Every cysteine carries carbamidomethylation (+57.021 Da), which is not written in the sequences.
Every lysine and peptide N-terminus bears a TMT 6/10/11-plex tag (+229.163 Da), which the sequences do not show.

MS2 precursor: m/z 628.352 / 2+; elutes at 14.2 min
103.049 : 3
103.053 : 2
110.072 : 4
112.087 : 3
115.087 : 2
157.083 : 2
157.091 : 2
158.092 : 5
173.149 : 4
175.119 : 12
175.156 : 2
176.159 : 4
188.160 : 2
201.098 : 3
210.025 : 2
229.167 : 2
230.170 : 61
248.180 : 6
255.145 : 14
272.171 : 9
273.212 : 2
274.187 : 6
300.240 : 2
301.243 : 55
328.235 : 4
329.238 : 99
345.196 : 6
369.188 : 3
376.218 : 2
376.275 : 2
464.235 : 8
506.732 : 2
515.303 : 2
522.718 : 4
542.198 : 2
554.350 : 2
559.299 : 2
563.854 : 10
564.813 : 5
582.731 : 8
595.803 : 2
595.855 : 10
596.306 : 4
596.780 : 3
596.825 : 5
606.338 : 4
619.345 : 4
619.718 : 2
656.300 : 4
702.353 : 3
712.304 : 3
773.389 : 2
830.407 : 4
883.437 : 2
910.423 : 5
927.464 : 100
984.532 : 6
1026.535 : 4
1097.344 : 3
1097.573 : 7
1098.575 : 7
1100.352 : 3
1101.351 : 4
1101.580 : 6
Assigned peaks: 112.087 -> R-NH3 immonium, 158.092 -> y1-NH3+, 175.119 -> y1+, 230.170 -> intact tag, 255.145 -> y2-NH3+, 272.171 -> y2+, 301.243 -> a1+, 329.238 -> b1+, 369.188 -> y3-NH3+, 464.235 -> y10++, 554.350 -> b4+, 619.345 -> p-H2O++, 702.353 -> y7+, 773.389 -> y8+, 830.407 -> y9+, 927.464 -> y10+, 984.532 -> b9+
Top hit: VPGAGTGTNPR [99%]
Monoisotopic mass: 1254.6883 Da
Bonds covered: 6 of 10
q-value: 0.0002
From protein: tRNA pseudouridine synthase A (truA, A0A6P1ZJW7)
Measured neutral mass: 1254.689 Da

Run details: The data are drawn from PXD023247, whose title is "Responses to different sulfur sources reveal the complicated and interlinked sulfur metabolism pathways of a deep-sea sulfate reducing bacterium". Species sampled: Oceanidesulfovibrio marinus. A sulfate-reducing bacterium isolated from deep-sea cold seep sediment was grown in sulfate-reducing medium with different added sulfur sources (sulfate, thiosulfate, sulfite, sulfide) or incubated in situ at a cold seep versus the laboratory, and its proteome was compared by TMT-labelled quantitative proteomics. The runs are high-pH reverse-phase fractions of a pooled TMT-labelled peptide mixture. Conditions of this sample: run type: fraction series; strain: CS1; material: cells. Peptides were produced with trypsin as the protease. Spectra from Q Exactive Plus, fragmentation method HCD.